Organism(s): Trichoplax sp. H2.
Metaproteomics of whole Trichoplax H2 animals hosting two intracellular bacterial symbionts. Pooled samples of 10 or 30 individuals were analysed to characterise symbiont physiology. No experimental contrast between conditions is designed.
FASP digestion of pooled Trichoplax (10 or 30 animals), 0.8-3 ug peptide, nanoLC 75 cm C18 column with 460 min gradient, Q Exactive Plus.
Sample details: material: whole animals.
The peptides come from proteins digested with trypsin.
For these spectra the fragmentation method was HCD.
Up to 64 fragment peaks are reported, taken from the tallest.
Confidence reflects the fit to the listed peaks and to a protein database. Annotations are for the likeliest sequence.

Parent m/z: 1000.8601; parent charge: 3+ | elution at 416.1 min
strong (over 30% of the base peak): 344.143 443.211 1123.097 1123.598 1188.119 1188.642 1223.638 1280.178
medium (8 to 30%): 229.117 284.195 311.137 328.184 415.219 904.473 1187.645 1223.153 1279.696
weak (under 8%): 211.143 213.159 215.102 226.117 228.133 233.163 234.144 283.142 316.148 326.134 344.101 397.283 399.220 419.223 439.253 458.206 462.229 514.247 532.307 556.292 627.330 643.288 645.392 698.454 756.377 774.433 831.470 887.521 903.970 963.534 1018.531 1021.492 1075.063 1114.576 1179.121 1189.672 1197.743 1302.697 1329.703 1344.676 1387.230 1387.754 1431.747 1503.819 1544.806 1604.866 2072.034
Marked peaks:
| m/z | ion |
|---|---|
| 211.143 | int PI |
| 213.159 | int VL |
| 215.102 | int DV |
| 229.117 | b2 |
| 284.195 | int VLA |
| 316.148 | a3 |
| 326.134 | b3-H2O |
| 328.184 | int IDV |
| 344.143 | b3 |
| 399.220 | int DVLA |
| 415.219 | a4 |
| 439.253 | int PILD |
| 443.211 | b4 |
| 462.229 | y4 |
| 556.292 | b5 |
| 627.330 | b6 |
| 756.377 | b7 |
| 903.970 | y16++ |
| 904.473 | y16++ isotope |
| 1114.576 | y20-NH3++ |
| 1123.097 | y20++ |
| 1123.598 | y20++ isotope |
| 1187.645 | y11-H2O |
| 1302.697 | y12 |
Peptide call: DIDVLAEPILDYQGRPLILFAGEATDR 90%
Modifications: none; Precursor error: -0.6 ppm; Matched intensity: 55%; Cleavages seen: 9 of 26; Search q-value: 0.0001; Protein: Amine oxidase (TRIADDRAFT_31591, B3S9I2); Residues whose order the peaks leave open: D1-I2, P8-D11, Y12-R15, P16-E23, A24-R27